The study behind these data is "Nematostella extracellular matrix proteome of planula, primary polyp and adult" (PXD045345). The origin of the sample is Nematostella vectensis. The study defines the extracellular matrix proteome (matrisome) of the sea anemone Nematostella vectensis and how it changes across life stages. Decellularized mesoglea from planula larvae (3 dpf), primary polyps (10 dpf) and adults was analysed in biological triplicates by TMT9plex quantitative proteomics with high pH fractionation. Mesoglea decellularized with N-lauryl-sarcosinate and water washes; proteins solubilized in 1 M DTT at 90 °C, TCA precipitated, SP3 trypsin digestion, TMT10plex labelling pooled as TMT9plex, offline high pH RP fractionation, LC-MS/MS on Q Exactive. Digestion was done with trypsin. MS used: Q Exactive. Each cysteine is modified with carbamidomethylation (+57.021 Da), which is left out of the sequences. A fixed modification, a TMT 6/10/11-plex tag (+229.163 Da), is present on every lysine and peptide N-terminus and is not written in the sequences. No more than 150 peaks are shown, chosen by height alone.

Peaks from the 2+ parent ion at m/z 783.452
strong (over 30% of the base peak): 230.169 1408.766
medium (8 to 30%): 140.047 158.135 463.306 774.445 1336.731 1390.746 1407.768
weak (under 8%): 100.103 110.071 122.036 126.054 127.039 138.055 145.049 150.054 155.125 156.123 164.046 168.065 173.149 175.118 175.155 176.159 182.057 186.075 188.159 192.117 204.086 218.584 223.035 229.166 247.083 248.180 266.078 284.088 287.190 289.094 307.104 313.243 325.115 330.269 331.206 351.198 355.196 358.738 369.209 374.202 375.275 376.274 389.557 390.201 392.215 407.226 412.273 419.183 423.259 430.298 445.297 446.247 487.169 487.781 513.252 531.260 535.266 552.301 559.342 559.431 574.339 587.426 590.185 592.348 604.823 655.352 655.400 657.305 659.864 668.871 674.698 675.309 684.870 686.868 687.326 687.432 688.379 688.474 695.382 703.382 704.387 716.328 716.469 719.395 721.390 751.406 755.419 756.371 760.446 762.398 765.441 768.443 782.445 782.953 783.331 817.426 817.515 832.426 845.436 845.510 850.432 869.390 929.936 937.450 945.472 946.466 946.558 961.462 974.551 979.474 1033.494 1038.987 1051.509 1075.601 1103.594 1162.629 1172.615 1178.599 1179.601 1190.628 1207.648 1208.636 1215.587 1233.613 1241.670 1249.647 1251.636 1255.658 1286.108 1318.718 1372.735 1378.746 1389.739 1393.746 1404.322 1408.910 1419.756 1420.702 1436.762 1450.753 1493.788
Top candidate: KEEEESK, probability 99%
Molecular formula: C59[13C]12H119N12[15N]3O23
Calculated monoisotopic mass: 1564.8917 Da
Bond coverage: 6 of 6
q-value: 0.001
Order not fixed by the main ion series: none
Peak labels: 230.169 tag ion; 376.274 y1; 445.297 y2-H2O; 463.306 y2; 487.781 b4++; 552.301 b5++; 559.431 a1; 574.339 y3-H2O; 587.426 b1; 592.348 y3; 688.474 a2; 703.382 y4-H2O; 716.469 b2; 721.390 y4; 774.445 precursor-H2O++; 817.515 a3; 832.426 y5-H2O; 845.510 b3; 850.432 y5; 946.558 a4; 961.462 y6-H2O; 974.551 b4; 979.474 y6; 1075.601 a5; 1103.594 b5; 1162.629 a6; 1172.615 b6-H2O; 1190.628 b6